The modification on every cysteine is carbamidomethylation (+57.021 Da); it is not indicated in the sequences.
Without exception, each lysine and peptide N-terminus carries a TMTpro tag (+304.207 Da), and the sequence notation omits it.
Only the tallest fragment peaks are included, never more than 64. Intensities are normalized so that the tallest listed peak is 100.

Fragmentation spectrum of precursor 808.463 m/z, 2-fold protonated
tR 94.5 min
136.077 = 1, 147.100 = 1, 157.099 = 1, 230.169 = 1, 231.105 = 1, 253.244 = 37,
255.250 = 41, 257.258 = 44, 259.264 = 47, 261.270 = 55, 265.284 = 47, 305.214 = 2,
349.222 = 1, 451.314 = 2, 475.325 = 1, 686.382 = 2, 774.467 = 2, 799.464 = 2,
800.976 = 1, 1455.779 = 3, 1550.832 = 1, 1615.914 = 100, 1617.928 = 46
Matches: {"SGETEPFLK": "60%"}
Labelled peaks:
1615.914	prec
305.214	whole tag
451.314	y1
799.464	prec-H2O^2

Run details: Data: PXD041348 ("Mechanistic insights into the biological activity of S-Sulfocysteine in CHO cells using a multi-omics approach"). Biological source: Cricetulus griseus. Sample details: run type: fraction series; strain: CHO-K1 GS; material: cells; extract: tryptic peptides, high pH reversed-phase fraction; fraction: fraction 2. Proteins were digested with trypsin. The mass spectrometer was timsTOF Pro.